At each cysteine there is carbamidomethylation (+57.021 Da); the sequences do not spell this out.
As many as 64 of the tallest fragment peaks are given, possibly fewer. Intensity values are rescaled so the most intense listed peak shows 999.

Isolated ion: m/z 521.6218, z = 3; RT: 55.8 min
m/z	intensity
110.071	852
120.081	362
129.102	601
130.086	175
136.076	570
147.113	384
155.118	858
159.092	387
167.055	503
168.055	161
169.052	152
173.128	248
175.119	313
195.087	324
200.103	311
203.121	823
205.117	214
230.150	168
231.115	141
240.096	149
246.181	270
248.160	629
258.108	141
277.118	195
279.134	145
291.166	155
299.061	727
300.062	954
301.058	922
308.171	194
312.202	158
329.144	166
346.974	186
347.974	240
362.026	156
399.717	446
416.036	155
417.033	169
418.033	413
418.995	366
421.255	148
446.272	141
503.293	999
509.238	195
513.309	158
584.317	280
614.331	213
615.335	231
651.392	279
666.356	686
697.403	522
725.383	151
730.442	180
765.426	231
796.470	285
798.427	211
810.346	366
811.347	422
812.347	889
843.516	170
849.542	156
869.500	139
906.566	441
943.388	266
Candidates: {"LNRPGLM(ox)VYGGTIR": 0.99}
Modified residues: oxidation on M7 | Chemical formula: C68H115N21O19S | Precursor mass error: +2.4 ppm | Share of listed intensity explained: 18% | Cleavages seen: 7 of 13 | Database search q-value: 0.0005 | Organism: Phaffia rhodozyma | Precursor neutral mass: 1561.844 Da | Order not shown by the fragments: N2-L6, G11-I13
Fragment assignments: 175.119 -> y1 | 446.272 -> y4 | 503.293 -> y5 | 666.356 -> y6 | 765.426 -> y7 | 725.383 -> y13^2 | 651.392 -> b6 | 798.427 -> b7 | 399.717 -> b7^2 | 136.076 -> imm Y

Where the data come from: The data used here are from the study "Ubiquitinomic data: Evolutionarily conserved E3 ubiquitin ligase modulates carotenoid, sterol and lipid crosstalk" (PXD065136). Derived from Phaffia rhodozyma. Conditions of this sample: strain: CBS 6938; material: cells; time: 12 h culture; extract: K-ε-GG ubiquitin remnant peptide enrichment. Proteolysis: trypsin. Run on Q Exactive HF-X, fragmented with HCD.